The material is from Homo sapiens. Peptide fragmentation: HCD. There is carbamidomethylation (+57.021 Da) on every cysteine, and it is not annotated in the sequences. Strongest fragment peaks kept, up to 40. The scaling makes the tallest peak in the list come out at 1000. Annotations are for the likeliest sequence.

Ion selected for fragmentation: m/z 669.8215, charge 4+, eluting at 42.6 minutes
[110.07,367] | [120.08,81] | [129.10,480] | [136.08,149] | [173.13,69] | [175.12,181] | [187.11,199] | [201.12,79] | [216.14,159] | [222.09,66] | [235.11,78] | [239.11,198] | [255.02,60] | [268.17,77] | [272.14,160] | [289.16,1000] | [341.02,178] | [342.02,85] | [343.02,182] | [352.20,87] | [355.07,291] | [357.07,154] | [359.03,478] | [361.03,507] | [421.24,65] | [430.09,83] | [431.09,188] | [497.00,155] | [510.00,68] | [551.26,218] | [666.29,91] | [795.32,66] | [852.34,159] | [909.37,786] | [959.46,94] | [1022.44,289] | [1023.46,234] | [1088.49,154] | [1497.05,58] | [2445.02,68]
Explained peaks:
ion	m/z
y1	175.12
y2	289.16
y4	551.26
y5	666.29
y6	795.32
y7	852.34
y8	909.37
y9	1022.44
y2-NH3	272.14
internal TH	239.11
internal THL	352.20
imm H	110.07
imm F	120.08
Best match: (+42.01)-IDAGVFEVKATAGDTHLGGEDFDNR
ID confidence: 90%
PTMs: acetylation on the N-terminus; Calculated monoisotopic mass: 2675.2463 Da; Mass error: +3.9 ppm